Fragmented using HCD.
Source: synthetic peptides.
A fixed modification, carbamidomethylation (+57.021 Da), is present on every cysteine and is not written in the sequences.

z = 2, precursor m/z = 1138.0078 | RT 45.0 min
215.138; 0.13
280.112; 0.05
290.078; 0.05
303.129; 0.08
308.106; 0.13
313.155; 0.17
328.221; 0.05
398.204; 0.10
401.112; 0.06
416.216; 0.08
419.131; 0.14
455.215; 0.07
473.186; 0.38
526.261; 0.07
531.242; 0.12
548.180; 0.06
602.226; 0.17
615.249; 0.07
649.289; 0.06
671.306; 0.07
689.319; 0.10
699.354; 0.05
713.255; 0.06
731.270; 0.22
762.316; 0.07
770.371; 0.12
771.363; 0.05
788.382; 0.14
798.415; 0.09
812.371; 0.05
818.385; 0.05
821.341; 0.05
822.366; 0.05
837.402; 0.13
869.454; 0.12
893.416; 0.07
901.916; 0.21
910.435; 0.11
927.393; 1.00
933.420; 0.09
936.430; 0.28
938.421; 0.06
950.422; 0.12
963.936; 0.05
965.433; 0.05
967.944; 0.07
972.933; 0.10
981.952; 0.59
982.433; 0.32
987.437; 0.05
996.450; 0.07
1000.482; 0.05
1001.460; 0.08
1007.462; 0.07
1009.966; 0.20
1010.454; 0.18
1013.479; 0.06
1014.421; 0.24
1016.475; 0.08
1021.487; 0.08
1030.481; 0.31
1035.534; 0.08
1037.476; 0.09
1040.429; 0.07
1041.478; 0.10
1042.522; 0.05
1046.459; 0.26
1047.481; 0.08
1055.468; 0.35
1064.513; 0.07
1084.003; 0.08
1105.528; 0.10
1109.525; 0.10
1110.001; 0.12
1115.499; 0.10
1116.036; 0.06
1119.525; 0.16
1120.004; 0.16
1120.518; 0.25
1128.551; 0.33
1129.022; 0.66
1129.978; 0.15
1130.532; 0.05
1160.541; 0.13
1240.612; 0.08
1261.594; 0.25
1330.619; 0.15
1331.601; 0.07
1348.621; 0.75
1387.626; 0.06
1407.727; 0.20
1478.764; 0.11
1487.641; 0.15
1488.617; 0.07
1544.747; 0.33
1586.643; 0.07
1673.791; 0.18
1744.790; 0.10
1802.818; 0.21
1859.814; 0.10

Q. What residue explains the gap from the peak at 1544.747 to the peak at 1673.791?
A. Measured gap 129.044 versus residue mass 129.043: a match to glutamate (E).

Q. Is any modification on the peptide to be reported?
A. Nope.

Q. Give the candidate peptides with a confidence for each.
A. SNTIDGTVKDETSPVEECFF
P(correct): 0.99

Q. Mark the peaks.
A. 927.393 y7, 1348.621 b13, 1129.022 prec-H2O++, 981.952 b18++, 473.186 y3, 1055.468 b19++, 1544.747 b15, 1046.459 b19-H2O++, 1261.594 b12, 1014.421 y8, 731.270 y5, 1802.818 b17, 901.916 b17++, 1673.791 b16, 602.226 y4, 313.155 y2, 1330.619 b13-H2O, 1487.641 y12, 788.382 b8, 1160.541 b11, 215.138 int. TI, 308.106 int. CF, 837.402 b16++, 770.371 b8-H2O, 531.242 b5, 398.204 b4-H2O, 689.319 b7, 972.933 b18-H2O++, 1859.814 y16, 1744.790 y15, 1037.476 y18++, 303.129 b3, 416.216 b4, 455.215 int. PVEE, 762.316 int. PVEECF, 1331.601 b13-NH3, 615.249 int. PVEEC, 893.416 b17-NH3++, 671.306 b7-H2O, 1013.479 b10-H2O, 713.255 y5-H2O, 280.112 int. CF-CO, 771.363 b8-NH3

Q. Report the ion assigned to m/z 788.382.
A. Assignment for m/z 788.382: b8, i.e. the first 8 residues (SNTIDGTV), charge 1+.